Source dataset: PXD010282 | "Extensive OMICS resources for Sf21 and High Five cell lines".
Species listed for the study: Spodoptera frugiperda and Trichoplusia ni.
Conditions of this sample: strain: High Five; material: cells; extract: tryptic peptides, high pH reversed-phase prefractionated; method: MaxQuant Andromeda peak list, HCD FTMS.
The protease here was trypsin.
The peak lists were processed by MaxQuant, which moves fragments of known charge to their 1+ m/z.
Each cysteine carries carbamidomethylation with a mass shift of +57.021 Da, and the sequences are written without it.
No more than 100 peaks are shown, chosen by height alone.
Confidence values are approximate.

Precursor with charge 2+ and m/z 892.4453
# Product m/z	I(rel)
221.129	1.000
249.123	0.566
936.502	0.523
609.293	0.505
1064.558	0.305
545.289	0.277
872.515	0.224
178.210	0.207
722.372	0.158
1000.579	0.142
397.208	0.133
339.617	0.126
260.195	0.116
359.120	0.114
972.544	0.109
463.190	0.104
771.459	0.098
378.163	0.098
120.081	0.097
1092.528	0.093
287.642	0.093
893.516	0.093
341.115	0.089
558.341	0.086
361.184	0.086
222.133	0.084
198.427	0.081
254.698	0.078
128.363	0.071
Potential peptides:
1) TFENDLQTLLSM(+15.99)DIK [0.99]
Calculated mass: 1782.8710 Da; Matched intensity: 68%; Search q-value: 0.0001; Taxon: Trichoplusia ni; Observed mass: 1782.876 Da; Order taken from the database: T1-F2, N4-L6, T8-L9, S11-D13, I14-K15
Identified fragments:
* 260.20 = y2
* 609.29 = y5
* 722.37 = y6
* 936.50 = y8
* 1064.56 = y9
* 249.12 = b2
* 378.16 = b3
* 545.29 = y5-CH4SO
* 771.46 = y7-CH4SO
* 221.13 = a2
* 359.12 = END internal
* 120.08 = Imm-F
* 222.13 = a2 isotope